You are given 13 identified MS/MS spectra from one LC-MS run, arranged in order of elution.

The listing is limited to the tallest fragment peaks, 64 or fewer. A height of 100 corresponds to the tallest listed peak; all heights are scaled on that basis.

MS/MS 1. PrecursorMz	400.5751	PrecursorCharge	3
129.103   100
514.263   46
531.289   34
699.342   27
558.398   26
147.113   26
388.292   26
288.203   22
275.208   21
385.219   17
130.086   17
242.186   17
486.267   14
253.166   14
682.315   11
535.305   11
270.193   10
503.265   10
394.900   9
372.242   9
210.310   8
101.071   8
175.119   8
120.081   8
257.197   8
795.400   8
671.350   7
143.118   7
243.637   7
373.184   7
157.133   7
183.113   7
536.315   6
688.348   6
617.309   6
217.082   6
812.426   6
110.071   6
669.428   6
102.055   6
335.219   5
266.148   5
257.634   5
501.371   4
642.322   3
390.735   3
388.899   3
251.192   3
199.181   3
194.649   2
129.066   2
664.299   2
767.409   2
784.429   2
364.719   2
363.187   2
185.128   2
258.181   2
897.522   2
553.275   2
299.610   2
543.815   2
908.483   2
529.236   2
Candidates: {"IRDEQGLLKK": "99%"}
Error: +0.1 ppm; Species: Clostridioides difficile
Fragment assignments: 101.071 [Imm-Q] | 102.055 [Imm-E] | 129.103 [y1-18] | 130.086 [y1-17] | 147.113 [y1] | 194.649 [y3^2+] | 242.186 [internal LK] | 251.192 [y4^2+] | 253.166 [b2-17] | 257.197 [y2-18] | 257.634 [b4^2+] | 258.181 [y2-17] | 270.193 [b2] | 275.208 [y2] | 335.219 [y6-17^2+] | 385.219 [b3] | 388.292 [y3] | 394.900 [p-17^3+] | 486.267 [a4] | 501.371 [y4] | 514.263 [b4] | 529.236 [internal RDEQ] | 535.305 [y9-17^2+] | 543.815 [y9^2+] | 558.398 [y5] | 642.322 [b5] | 669.428 [y6-17] | 671.350 [a6] | 682.315 [b6-17] | 699.342 [b6] | 784.429 [a7] | 795.400 [b7-17] | 812.426 [b7] | 908.483 [b8-17]

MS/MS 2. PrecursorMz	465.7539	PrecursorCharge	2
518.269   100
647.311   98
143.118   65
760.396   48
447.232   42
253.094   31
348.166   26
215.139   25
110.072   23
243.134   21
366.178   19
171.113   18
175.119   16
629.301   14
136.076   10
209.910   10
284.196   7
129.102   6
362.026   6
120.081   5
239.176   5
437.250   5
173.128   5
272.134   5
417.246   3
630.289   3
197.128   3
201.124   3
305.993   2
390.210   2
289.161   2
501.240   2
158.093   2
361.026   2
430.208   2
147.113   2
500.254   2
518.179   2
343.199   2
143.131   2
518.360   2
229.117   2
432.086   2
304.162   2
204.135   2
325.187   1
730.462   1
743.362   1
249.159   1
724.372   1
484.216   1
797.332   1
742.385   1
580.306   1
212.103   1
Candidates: {"GIIEAGTNR": "99%"}
Error: +0.2 ppm; Species: Clostridioides difficile
Fragment assignments: 143.118 [a2] | 158.093 [y1-17] | 171.113 [b2] | 175.119 [y1] | 215.139 [internal IE-28] | 243.134 [internal IE] | 272.134 [y2-17] | 284.196 [b3] | 289.161 [y2] | 390.210 [y3] | 430.208 [y4-17] | 447.232 [y4] | 500.254 [y5-18] | 501.240 [y5-17] | 518.269 [y5] | 629.301 [y6-18] | 630.289 [y6-17] | 647.311 [y6] | 742.385 [y7-18] | 760.396 [y7]

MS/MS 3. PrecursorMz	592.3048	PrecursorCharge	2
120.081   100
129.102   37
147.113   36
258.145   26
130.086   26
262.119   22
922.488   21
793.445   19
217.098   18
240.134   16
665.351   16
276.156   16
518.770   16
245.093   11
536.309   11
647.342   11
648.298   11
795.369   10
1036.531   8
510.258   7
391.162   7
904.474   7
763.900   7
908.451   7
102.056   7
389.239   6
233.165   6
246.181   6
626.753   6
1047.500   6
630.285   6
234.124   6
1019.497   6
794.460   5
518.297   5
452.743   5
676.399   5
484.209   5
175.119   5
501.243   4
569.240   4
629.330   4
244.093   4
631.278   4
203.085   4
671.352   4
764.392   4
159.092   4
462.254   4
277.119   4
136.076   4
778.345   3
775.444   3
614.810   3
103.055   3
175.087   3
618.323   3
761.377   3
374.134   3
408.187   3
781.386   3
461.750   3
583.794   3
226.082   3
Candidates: {"FNEKEFIEK": "99%"}
Error: +2.5 ppm; Species: Clostridioides difficile
Fragment assignments: 102.056 [Imm-E] | 120.081 [Imm-F] | 129.102 [y1-18] | 130.086 [y1-17] | 147.113 [y1] | 226.082 [internal NE-18] | 234.124 [a2] | 244.093 [internal NE] | 245.093 [b2-17] | 258.145 [y2-18] | 262.119 [b2] | 276.156 [y2] | 277.119 [internal EF] | 374.134 [b3-17] | 389.239 [y3] | 391.162 [b3] | 452.743 [y7-18^2+] | 461.750 [y7^2+] | 501.243 [b4-18] | 510.258 [y8-17^2+] | 518.297 [y4-18] | 518.770 [y8^2+] | 536.309 [y4] | 583.794 [p-17^2+] | 630.285 [b5-18] | 631.278 [b5-17] | 647.342 [y5-18] | 648.298 [b5] | 665.351 [y5] | 778.345 [b6-17] | 793.445 [y6] | 795.369 [b6] | 904.474 [y7-18] | 908.451 [b7] | 922.488 [y7] | 1036.531 [y8]

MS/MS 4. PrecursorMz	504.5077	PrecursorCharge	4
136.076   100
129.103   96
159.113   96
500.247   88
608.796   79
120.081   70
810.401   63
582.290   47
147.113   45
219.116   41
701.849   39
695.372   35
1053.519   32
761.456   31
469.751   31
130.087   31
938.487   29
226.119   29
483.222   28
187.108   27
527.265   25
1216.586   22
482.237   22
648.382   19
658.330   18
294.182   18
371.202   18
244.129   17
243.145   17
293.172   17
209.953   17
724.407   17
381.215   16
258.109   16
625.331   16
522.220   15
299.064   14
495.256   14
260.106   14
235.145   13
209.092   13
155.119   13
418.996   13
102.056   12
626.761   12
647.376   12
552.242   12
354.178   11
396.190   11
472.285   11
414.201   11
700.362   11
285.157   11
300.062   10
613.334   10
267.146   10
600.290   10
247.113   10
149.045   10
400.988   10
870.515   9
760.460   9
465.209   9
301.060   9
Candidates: {"NKQEISVYDKDISNSFK": "99%"}
Error: +0.5 ppm; Species: Clostridioides difficile
Fragment assignments: 102.056 [Imm-E] | 120.081 [Imm-F] | 129.103 [y1-18] | 130.087 [y1-17] | 136.076 [Imm-Y] | 147.113 [y1] | 159.113 [internal SV-28] | 187.108 [internal SV] | 226.119 [b2-17] | 243.145 [b2] | 244.129 [internal DK] | 258.109 [internal QE] | 294.182 [y2] | 354.178 [b3-17] | 371.202 [b3] | 381.215 [y3] | 469.751 [y8^2+] | 482.237 [b4-18] | 483.222 [b4-17] | 495.256 [y4] | 500.247 [b4] | 522.220 [internal YDKD] | 527.265 [y9^2+] | 582.290 [y5] | 608.796 [y10^2+] | 613.334 [b5] | 658.330 [y11^2+] | 695.372 [y6] | 700.362 [b6] | 701.849 [y12^2+] | 810.401 [y7] | 938.487 [y8] | 1053.519 [y9] | 1216.586 [y10]

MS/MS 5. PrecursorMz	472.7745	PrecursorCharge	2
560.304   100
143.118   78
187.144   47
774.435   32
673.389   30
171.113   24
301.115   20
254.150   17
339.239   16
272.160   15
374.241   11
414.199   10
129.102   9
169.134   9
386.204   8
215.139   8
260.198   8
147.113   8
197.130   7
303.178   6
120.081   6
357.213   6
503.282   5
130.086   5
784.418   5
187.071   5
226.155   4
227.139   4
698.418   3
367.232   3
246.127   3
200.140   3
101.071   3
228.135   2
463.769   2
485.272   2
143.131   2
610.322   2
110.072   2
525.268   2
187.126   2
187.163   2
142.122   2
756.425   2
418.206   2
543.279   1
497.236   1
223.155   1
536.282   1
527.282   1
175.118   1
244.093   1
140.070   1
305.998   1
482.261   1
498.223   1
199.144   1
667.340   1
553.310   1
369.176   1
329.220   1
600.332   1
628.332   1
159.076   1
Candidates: {"GLTIGENLK": "99%"}
Error: +0.6 ppm
Fragment assignments: 129.102 [y1-18] | 130.086 [y1-17] | 143.118 [a2] | 147.113 [y1] | 159.076 [internal GE-28] | 171.113 [b2] | 187.071 [internal GE] | 187.144 [internal LT-28] | 197.130 [internal LT-18] | 200.140 [internal NL-28] | 215.139 [internal LT] | 228.135 [internal NL] | 244.093 [internal EN] | 254.150 [b3-18] | 260.198 [y2] | 272.160 [b3] | 301.115 [internal GEN] | 357.213 [y3-17] | 367.232 [b4-18] | 374.241 [y3] | 414.199 [internal IGEN] | 463.769 [p-18^2+] | 485.272 [y4-18] | 503.282 [y4] | 543.279 [y5-17] | 560.304 [y5] | 667.340 [b7-18] | 673.389 [y6] | 756.425 [y7-18] | 774.435 [y7]

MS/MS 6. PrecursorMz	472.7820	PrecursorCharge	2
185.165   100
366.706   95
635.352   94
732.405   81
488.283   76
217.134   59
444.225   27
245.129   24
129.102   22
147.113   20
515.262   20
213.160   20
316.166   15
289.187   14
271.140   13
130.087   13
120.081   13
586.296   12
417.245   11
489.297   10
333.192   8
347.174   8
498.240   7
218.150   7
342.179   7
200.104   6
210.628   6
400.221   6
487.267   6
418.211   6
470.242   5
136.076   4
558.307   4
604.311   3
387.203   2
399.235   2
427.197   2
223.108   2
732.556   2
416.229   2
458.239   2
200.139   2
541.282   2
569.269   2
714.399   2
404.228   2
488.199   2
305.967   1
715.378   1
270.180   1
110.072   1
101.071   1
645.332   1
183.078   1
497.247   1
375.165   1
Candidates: {"LVPFAQAAK": "99%"}
Error: +0.4 ppm; Species: Clostridioides difficile
Fragment assignments: 101.071 [Imm-Q] | 120.081 [Imm-F] | 129.102 [y1-18] | 130.087 [y1-17] | 147.113 [y1] | 185.165 [a2] | 200.104 [internal AQ] | 200.139 [y2-18] | 213.160 [b2] | 217.134 [internal PF-28] | 218.150 [y2] | 245.129 [internal PF] | 271.140 [internal AQA] | 289.187 [y3] | 316.166 [internal PFA] | 342.179 [internal AQAA] | 347.174 [internal FAQ] | 366.706 [y7^2+] | 399.235 [y4-18] | 400.221 [y4-17] | 417.245 [y4] | 418.211 [internal FAQA] | 444.225 [internal PFAQ] | 488.283 [y5] | 515.262 [internal PFAQA] | 586.296 [internal PFAQAA] | 635.352 [y6] | 715.378 [y7-17] | 732.405 [y7]

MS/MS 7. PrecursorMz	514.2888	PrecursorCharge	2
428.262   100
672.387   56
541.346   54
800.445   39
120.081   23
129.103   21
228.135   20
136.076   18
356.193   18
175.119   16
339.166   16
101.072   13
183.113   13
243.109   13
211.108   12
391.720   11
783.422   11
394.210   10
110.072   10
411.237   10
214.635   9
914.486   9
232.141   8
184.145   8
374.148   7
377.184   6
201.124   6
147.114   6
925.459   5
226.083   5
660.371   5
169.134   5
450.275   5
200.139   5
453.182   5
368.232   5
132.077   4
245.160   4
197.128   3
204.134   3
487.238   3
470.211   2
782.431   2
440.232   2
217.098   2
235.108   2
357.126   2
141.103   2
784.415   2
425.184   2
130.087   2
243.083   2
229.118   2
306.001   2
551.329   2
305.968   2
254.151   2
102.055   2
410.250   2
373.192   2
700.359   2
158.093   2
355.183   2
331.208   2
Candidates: {"LNQMLPVGR": "99%"}
Error: -1.3 ppm; Species: Clostridioides difficile
Fragment assignments: 101.072 [Imm-Q] | 158.093 [y1-17] | 169.134 [internal PV-28] | 175.119 [y1] | 197.128 [internal PV] | 200.139 [a2] | 211.108 [b2-17] | 214.635 [y4^2+] | 228.135 [b2] | 232.141 [y2] | 243.109 [internal NQ] | 254.151 [internal PVG] | 331.208 [y3] | 339.166 [b3-17] | 356.193 [b3] | 373.192 [internal QML] | 374.148 [internal NQM] | 410.250 [y4-18] | 411.237 [y4-17] | 428.262 [y4] | 470.211 [b4-17] | 487.238 [b4] | 541.346 [y5] | 672.387 [y6] | 783.422 [y7-17] | 800.445 [y7] | 914.486 [y8]

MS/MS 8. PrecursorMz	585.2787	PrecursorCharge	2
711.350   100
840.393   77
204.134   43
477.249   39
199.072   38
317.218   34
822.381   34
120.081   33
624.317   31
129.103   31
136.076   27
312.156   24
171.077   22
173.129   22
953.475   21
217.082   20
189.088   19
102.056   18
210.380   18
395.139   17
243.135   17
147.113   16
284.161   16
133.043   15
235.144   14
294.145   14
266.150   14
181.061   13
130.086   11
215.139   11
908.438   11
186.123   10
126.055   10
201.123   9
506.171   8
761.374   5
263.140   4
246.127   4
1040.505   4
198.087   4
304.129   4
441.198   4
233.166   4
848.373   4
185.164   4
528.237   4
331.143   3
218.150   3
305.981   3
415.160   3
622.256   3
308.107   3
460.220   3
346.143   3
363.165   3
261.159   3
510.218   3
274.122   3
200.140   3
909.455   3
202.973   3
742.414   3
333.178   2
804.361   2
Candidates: {"ESIESFC[+57.0215]LGK": "99%"}
Error: -0.5 ppm; Species: Clostridioides difficile
Fragment assignments: 102.056 [a1] | 120.081 [Imm-F] | 129.103 [y1-18] | 130.086 [y1-17] | 133.043 [Imm-C(cam)] | 147.113 [y1] | 173.129 [internal SI-28] | 186.123 [y2-18] | 189.088 [a2] | 199.072 [b2-18] | 201.123 [internal SI] | 204.134 [y2] | 215.139 [internal IE-28] | 217.082 [b2] | 243.135 [internal IE] | 246.127 [internal C[+57.0215]L-28] | 274.122 [internal C[+57.0215]L] | 308.107 [internal FC[+57.0215]] | 312.156 [b3-18] | 317.218 [y3] | 331.143 [internal C[+57.0215]LG] | 395.139 [internal SFC[+57.0215]] | 441.198 [b4-18] | 460.220 [y4-17] | 477.249 [y4] | 624.317 [y5] | 711.350 [y6] | 822.381 [y7-18] | 840.393 [y7] | 953.475 [y8] | 1040.505 [y9]

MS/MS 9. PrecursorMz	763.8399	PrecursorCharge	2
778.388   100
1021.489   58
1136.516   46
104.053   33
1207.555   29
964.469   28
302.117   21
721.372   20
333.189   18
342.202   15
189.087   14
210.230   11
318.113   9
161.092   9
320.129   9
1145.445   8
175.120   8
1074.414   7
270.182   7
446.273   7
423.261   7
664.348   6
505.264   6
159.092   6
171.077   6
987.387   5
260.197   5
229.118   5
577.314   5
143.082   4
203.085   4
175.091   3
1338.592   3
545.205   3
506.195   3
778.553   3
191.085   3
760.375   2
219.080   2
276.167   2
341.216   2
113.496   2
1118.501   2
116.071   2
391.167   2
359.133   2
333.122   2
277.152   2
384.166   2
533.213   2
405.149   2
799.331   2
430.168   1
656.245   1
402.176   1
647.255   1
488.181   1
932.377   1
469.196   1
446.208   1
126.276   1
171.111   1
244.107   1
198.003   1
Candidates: {"TSMADGWGGSMIGTR": "99%"}
Error: -0.1 ppm; Species: Clostridioides difficile
Fragment assignments: 104.053 [Imm-M] | 159.092 [Imm-W] | 161.092 [a2] | 171.077 [b2-18] | 171.111 [internal IG] | 175.091 [internal MA-28] | 175.120 [y1] | 189.087 [b2] | 191.085 [internal SM-28] | 203.085 [internal MA] | 219.080 [internal SM] | 244.107 [internal GW] | 276.167 [y2] | 302.117 [b3-18] | 318.113 [internal MAD] | 320.129 [b3] | 333.122 [internal GGSM] | 333.189 [y3] | 359.133 [internal DGW] | 391.167 [b4] | 446.273 [y4] | 488.181 [b5-18] | 506.195 [b5] | 545.205 [b6-18] | 577.314 [y5] | 664.348 [y6] | 721.372 [y7] | 760.375 [y8-18] | 778.388 [y8] | 964.469 [y9] | 1021.489 [y10] | 1118.501 [y11-18] | 1136.516 [y11] | 1207.555 [y12] | 1338.592 [y13]

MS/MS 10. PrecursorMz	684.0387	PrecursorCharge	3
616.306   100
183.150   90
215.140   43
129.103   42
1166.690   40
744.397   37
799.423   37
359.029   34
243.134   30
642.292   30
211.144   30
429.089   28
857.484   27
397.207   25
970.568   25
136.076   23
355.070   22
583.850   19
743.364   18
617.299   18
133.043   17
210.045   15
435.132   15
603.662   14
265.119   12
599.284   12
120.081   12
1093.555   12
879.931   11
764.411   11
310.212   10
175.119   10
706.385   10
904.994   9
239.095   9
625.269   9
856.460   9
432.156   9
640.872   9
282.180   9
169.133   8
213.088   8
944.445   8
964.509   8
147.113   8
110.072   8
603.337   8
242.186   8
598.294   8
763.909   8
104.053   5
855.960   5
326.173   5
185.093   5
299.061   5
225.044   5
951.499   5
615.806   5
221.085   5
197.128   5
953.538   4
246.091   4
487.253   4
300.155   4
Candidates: {"IEPIADMNPVLLKPSGNNK": "99%"}
Error: +0.7 ppm; Species: Clostridioides difficile
Fragment assignments: 104.053 [Imm-M] | 129.103 [y1-18] | 147.113 [y1] | 215.140 [a2] | 243.134 [b2] | 282.180 [internal PIA] | 300.155 [internal IAD] | 310.212 [internal PVL] | 397.207 [internal PIAD] | 432.156 [internal ADMN] | 583.850 [y11^2+] | 598.294 [y6-18] | 599.284 [y6-17] | 616.306 [y6] | 640.872 [y12^2+] | 642.292 [internal PIADMN] | 706.385 [y13^2+] | 744.397 [y7] | 763.909 [y14^2+] | 764.411 [y14^2+ iso1] | 799.423 [y15^2+] | 855.960 [y16^2+] | 856.460 [y16^2+ iso1] | 857.484 [y8] | 953.538 [y9-17] | 970.568 [y9] | 1166.690 [y11]

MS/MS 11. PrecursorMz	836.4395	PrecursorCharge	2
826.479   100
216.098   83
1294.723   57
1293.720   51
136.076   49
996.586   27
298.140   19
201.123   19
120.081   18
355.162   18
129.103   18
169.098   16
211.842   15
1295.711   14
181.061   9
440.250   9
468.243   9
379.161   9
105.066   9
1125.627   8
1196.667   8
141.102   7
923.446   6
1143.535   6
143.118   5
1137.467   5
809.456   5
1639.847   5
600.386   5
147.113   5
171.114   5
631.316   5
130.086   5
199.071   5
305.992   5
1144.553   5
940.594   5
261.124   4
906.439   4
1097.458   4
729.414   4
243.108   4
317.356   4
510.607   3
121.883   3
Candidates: {"SQYPAEGIPEIALAGR": "99%"}
Error: +1.0 ppm; Species: Clostridioides difficile
Fragment assignments: 136.076 [Imm-Y] | 141.102 [internal PA-28] | 143.118 [internal GI-28] | 169.098 [internal PA] | 171.114 [internal GI] | 199.071 [b2-17] | 216.098 [b2] | 261.124 [internal YP] | 298.140 [internal PAE] | 355.162 [internal PAEG] | 379.161 [b3] | 468.243 [internal PAEGI] | 600.386 [y6] | 809.456 [y8-17] | 826.479 [y8] | 996.586 [y10] | 1125.627 [y11] | 1196.667 [y12] | 1293.720 [y13] | 1294.723 [y13 iso1]

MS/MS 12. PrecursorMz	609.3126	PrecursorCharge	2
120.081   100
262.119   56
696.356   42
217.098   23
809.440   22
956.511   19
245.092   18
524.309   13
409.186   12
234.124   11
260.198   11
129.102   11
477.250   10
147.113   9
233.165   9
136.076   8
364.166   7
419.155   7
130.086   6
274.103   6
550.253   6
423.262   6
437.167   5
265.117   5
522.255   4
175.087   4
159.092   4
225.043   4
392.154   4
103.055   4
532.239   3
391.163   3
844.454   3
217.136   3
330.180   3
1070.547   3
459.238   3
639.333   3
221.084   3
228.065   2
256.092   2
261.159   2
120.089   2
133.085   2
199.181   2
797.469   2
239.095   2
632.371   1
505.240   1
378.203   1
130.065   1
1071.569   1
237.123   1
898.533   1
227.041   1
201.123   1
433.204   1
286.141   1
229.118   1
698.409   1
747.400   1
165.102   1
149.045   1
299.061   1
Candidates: {"FNFIGDTYLK": "99%"}
Error: -1.8 ppm; Species: Clostridioides difficile
Fragment assignments: 120.081 [Imm-F] | 129.102 [y1-18] | 130.086 [y1-17] | 136.076 [Imm-Y] | 147.113 [y1] | 233.165 [internal FI-28] | 234.124 [a2] | 237.123 [internal TY-28] | 245.092 [b2-17] | 256.092 [internal GDT-18] | 260.198 [y2] | 261.159 [internal FI] | 262.119 [b2] | 265.117 [internal TY] | 274.103 [internal GDT] | 286.141 [internal IGD] | 378.203 [internal TYL] | 392.154 [b3-17] | 409.186 [b3] | 423.262 [y3] | 437.167 [internal GDTY] | 505.240 [b4-17] | 524.309 [y4] | 639.333 [y5] | 696.356 [y6] | 809.440 [y7] | 956.511 [y8] | 1070.547 [y9]

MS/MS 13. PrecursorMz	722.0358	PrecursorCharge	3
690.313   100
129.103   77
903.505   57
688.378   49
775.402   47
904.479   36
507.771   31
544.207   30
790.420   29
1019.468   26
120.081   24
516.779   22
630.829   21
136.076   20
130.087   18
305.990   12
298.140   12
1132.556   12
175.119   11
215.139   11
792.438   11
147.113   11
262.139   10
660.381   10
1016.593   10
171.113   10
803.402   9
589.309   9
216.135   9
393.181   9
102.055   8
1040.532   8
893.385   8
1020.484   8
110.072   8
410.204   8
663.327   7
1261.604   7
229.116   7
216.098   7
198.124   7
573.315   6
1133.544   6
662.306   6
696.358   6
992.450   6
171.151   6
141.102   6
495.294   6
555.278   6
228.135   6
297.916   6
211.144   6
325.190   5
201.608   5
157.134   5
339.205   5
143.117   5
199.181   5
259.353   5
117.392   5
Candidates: {"AVRDFVSKELDTLPAEMDK": "99%"}
Error: -1.2 ppm; Species: Clostridioides difficile
Fragment assignments: 102.055 [Imm-E] | 120.081 [Imm-F] | 129.103 [y1-18] | 130.087 [y1-17] | 143.117 [a2] | 147.113 [y1] | 171.113 [b2] | 198.124 [internal SK-18] | 211.144 [internal LP] | 215.139 [internal TL] | 216.135 [internal SK] | 229.116 [internal LD] | 262.139 [y2] | 298.140 [internal PAE] | 393.181 [y3] | 507.771 [b9-18^2+] | 516.779 [b9^2+] | 544.207 [internal PAEMD] | 573.315 [b10^2+] | 589.309 [b5] | 630.829 [b11^2+] | 660.381 [a6] | 688.378 [b6] | 690.313 [y6] | 775.402 [b7] | 803.402 [y7] | 903.505 [b8] | 1019.468 [y9] | 1132.556 [y10] | 1261.604 [y11]

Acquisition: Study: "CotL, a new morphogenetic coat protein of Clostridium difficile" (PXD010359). The sample was obtained from Clostridioides difficile 630. The sample: strain: 630; material: spores; extract: total spore proteins, urea 8 M. Cleavage enzyme: trypsin. Fragmentation was carried out by HCD, with Q Exactive HF as the instrument.